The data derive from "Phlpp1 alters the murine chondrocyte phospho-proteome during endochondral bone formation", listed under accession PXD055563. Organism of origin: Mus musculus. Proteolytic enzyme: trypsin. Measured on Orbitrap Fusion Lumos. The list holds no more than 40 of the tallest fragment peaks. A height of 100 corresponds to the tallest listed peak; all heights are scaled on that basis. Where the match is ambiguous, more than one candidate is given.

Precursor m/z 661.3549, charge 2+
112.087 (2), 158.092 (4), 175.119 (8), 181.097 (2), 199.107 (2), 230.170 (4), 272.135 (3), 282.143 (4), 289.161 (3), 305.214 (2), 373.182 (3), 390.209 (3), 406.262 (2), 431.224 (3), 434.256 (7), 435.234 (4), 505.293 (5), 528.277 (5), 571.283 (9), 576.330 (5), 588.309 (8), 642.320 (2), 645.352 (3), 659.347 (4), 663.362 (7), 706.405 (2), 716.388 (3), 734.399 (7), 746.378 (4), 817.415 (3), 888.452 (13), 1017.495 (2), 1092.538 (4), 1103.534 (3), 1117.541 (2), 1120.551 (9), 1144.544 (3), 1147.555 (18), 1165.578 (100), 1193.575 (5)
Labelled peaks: 175.119 = y(1) +R | 289.161 = y(3) +GG | 390.209 = y(4) +T | 588.309 = y(6) +PT | 659.347 = y(7) +A | 746.378 = y(8) +S | 817.415 = y(9) +A | 888.452 = y(10) +A | 434.256 = b(1) +[TMTpro]-E | 505.293 = b(2) +A | 576.330 = b(3) +A | 663.362 = b(4) +S | 734.399 = b(5) +A | 158.092 = y(1)-17 | 272.135 = y(3)-17 | 373.182 = y(4)-17 | 571.283 = y(6)-17 | 642.320 = y(7)-17 | 645.352 = b(4)-18 | 716.388 = b(5)-18 | 406.262 = a(1) | 706.405 = a(5) | 112.087 = immonium R-17 | 305.214 = cleaved tag
First choice: [TMTpro]-EAASAPTTGGR
Match probability: 99%
PTMs: a TMTpro tag on the N-terminus
Elemental formula: C48[13C]7H93N15[15N]2O20
Monoisotopic mass: 1320.6958 Da
Error: -0.4 ppm
Bond coverage: 8 of 10
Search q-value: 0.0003
Observed mass: 1320.695 Da